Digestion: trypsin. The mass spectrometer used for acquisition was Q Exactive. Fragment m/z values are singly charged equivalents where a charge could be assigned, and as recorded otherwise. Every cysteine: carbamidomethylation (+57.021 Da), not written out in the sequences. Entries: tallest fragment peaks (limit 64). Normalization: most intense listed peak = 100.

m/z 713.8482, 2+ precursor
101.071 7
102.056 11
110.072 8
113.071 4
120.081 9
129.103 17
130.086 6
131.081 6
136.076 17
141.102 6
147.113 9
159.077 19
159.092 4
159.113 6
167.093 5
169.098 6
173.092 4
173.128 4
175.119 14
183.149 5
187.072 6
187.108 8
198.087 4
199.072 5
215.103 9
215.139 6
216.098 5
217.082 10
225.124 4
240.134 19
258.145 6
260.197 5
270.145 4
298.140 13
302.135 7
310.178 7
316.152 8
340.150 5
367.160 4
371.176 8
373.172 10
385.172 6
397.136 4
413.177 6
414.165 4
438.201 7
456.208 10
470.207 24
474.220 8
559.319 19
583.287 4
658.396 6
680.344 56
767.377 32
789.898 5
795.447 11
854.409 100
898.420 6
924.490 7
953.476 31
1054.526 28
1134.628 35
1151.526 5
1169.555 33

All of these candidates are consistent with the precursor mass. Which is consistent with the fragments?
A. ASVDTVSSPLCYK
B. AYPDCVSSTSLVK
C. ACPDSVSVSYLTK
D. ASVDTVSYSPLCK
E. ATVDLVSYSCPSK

Option: A; peptide: ASVDTVSSPLCYK. b and y ions matched: 14 for A, 1 for B, 1 for C, 10 for D and 2 for E.

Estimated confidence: confident, 99%
What each peak is: y1-H2O = 129.103, y1-NH3 = 130.086, a2 = 131.081, Y immonium = 136.076, y1 = 147.113, b2 = 159.077, internal SV-CO = 159.113, internal SV-H2O = 169.098, internal SV = 187.108, internal DT-H2O = 199.072, internal VD = 215.103, internal DT = 217.082, b3-H2O = 240.134, b3 = 258.145, internal VDT-H2O = 298.140, internal SVD = 302.135, y2 = 310.178, internal VDT = 316.152, internal PLC = 371.176, b4 = 373.172, b5-H2O = 456.208, y3 = 470.207, b5 = 474.220, y4 = 583.287, y5 = 680.344, y6 = 767.377, y7 = 854.409, y8 = 953.476, y9 = 1054.526, y10 = 1169.555